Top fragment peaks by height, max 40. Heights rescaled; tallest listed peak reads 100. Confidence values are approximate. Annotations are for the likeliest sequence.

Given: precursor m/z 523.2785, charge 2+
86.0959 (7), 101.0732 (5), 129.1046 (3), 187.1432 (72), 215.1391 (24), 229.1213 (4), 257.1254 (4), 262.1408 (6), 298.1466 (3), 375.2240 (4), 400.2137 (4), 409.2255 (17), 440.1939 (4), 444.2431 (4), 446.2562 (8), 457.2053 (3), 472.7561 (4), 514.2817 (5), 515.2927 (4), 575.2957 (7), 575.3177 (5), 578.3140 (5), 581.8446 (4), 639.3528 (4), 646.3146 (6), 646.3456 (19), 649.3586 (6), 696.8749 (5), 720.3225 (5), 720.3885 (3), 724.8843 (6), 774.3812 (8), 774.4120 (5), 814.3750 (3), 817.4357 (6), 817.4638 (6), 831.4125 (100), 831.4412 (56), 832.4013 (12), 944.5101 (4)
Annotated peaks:
y2 +DK 262.1408
y3 +L 375.2240
y4 +A 446.2562
y5 +E 575.2957
y6 +A 646.3456
y7 +Q 774.4120
y8 +G 831.4125
y9 +L 944.5101
y9++ 472.7561
b2 +TL 215.1391
b4 +GQ 400.2137
a2 187.1432
prec-H2O++ 514.2817
internal-GQA 257.1254
Imm-L/I 86.0959
What it could be:
1. TLGQAEALDK (99%)
Mods: none
Elemental formula: C44H76N12O17
Error: -2.6 ppm
Matched intensity: 60%
Bonds covered: 8 of 9
Source protein: Adenylate kinase 4, mitochondrial (AK4, P27144)
Protein's organism: Homo sapiens
Residues whose order the peaks leave open: D9-K10

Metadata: Species of origin: Homo sapiens. The protease used was trypsin. Instrument used: TripleTOF 5600.